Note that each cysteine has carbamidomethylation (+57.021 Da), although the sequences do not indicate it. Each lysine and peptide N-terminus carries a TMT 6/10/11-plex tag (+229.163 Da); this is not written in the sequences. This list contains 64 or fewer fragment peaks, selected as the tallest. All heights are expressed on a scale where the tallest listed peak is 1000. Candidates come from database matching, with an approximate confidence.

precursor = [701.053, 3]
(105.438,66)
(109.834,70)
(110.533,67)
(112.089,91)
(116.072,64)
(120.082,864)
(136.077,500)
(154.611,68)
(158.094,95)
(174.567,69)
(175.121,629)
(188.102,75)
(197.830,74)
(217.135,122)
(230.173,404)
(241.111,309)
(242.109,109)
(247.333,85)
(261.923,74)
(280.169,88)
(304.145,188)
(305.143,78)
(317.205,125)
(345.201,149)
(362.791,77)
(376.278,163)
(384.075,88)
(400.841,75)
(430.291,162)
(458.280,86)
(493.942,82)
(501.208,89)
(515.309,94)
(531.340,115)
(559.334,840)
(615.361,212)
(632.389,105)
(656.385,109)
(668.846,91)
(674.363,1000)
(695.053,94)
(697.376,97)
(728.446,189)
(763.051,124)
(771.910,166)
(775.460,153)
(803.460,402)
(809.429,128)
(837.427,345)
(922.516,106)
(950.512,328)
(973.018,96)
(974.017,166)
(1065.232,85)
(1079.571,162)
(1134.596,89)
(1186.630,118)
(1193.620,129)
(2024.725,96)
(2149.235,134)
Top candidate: SLEPFFENYLSTLRR (very strong, 99%)
Calculated mass: 2100.1207 Da; Backbone bonds with an ion: 9 of 14; Source protein: Keratin, type II cytoskeletal 79 (Krt79, Q8VED5); Location: 186-200
Assigned peaks: 112.089 R-NH3 immonium, 120.082 F immonium, 136.077 Y immonium, 158.094 y1-NH3, 175.121 y1, 230.173 intact tag, 317.205 b1, 430.291 b2, 458.280 int(STLR), 531.340 a3, 559.334 b3, 615.361 y5-NH3, 632.389 y5, 656.385 b4, 695.053 prec-H2O 3+, 728.446 y6-NH3, 771.910 y12 2+, 775.460 a5, 803.460 b5, 1079.571 b7, 1134.596 y9-NH3, 1193.620 b8

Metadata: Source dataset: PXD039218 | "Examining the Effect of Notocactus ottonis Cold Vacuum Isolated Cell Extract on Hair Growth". Sample conditions: organism: Mus musculus; material: skin; treatment: vehicle (propylene glycol, ethanol, water); time: 1 week; fraction: 4. Proteins were digested with trypsin. The peptide ions were fragmented by HCD; the mass spectrometer was Q Exactive.